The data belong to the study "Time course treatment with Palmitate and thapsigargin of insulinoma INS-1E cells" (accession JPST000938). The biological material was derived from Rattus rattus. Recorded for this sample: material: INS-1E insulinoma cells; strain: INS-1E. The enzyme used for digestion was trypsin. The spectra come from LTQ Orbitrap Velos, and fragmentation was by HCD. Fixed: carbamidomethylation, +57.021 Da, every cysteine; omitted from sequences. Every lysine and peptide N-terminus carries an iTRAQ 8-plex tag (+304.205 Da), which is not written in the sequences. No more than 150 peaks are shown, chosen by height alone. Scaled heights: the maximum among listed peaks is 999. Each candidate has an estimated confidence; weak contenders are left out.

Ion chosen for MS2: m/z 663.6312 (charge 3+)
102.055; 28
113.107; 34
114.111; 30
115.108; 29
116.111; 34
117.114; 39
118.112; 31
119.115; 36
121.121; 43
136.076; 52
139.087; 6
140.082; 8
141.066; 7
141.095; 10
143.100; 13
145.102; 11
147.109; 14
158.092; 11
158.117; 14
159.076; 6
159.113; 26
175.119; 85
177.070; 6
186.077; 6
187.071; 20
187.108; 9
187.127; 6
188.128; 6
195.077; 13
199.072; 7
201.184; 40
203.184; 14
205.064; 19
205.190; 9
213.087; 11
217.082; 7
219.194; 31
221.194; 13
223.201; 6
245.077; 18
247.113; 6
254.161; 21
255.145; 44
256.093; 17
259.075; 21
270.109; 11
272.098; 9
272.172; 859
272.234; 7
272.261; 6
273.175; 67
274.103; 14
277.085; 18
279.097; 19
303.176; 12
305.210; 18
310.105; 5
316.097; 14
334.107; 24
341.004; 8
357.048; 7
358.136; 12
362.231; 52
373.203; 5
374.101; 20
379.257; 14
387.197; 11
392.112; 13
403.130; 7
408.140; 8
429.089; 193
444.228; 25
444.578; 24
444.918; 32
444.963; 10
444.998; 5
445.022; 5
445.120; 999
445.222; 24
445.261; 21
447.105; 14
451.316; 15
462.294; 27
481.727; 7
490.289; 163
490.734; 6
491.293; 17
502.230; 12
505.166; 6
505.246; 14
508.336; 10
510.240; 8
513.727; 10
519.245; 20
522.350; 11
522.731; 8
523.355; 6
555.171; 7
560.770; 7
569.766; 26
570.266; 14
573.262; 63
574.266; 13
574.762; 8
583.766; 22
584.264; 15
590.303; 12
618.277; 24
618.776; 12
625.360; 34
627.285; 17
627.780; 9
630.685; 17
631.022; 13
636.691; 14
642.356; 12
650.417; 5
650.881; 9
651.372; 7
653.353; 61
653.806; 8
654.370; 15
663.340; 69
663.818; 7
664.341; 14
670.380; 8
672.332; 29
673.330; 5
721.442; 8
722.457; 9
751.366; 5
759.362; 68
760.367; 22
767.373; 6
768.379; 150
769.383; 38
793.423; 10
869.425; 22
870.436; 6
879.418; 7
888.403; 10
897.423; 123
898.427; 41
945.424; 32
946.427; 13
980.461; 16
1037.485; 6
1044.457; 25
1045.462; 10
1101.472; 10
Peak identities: 102.055 [imm(E)], 113.107 [reporter ion], 114.111 [reporter ion], 115.108 [reporter ion], 116.111 [reporter ion], 117.114 [reporter ion], 118.112 [reporter ion], 119.115 [reporter ion], 121.121 [reporter ion], 136.076 [imm(Y)], 158.092 [y1-17], 159.076 [internal GE-28], 159.113 [internal SV-28], 175.119 [y1], 177.070 [internal M(+15.99)G-28], 187.071 [internal GE], 187.108 [internal SV], 199.072 [internal ES-18], 205.064 [internal M(+15.99)G], 213.087 [internal DP], 217.082 [internal ES], 245.077 [internal DE], 254.161 [y2-18], 255.145 [y2-17], 256.093 [internal GES-18], 259.075 [internal EM(+15.99)-18], 272.172 [y2], 273.175 [y2 iso1], 274.103 [internal GES], 277.085 [internal EM(+15.99)], 279.097 [internal YD], 305.210 [intact tag], 316.097 [internal EM(+15.99)G-18], 334.107 [internal EM(+15.99)G], 362.231 [b1], 374.101 [internal DEM(+15.99)-18], 387.197 [y3], 392.112 [internal DEM(+15.99)], 408.140 [internal YDE], 462.294 [a2], 490.289 [b2], 491.293 [b2 iso1], 502.230 [y4], 555.171 [internal YDEM(+15.99)], 573.262 [y5], 574.266 [y5 iso1], 625.360 [a3], 653.353 [b3], 672.332 [y6], 673.330 [y6 iso1], 751.366 [b4-17], 759.362 [y7], 760.367 [y7 iso1], 768.379 [b4], 769.383 [b4 iso1], 869.425 [a5], 870.436 [a5 iso1], 879.418 [b5-18], 888.403 [y8], 897.423 [b5], 898.427 [b5 iso1], 945.424 [y9], 946.427 [y9 iso1], 980.461 [b6-64], 1037.485 [b7-64], 1044.457 [b6], 1045.462 [b6 iso1], 1101.472 [b7]
Proposed sequence: GQYDEM(+15.99)GESVADDPR [very high, 99%]
Modifications: oxidation on M6 | Calculated mass: 1987.8736 Da | Cleavages seen: 14 of 14